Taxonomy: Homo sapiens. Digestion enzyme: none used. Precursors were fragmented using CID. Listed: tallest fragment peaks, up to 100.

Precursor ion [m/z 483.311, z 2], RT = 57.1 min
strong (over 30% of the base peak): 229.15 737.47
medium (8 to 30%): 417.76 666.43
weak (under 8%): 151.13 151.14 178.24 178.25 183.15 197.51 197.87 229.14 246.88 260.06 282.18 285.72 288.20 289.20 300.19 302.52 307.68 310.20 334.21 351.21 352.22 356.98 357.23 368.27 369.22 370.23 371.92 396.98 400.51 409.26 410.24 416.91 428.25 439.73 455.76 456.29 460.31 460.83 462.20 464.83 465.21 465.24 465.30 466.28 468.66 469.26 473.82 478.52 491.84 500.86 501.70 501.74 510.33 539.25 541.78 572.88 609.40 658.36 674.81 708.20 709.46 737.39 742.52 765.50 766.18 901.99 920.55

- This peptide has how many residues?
  A total of 9 residues.

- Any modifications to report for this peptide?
  No modifications to list.

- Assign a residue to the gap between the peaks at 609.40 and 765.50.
  The step is 156.10; arginine (R) has residue mass 156.10 and matches it.

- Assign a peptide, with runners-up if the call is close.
  1) SLRVPLAPI | 99%

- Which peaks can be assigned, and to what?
    229.15 y2
  282.18 y3-H2O
  300.19 y3
  357.23 b3
  417.76 b8^2
  456.29 b4
  510.33 y5
  609.40 y6
  666.43 b6
  737.47 b7
  765.50 y7

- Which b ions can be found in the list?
  b3, b4, b6, b7 and b8.

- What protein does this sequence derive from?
  Ribonucleoside-diphosphate reductase subunit M2 (RRM2, P31350), residues 3 to 11.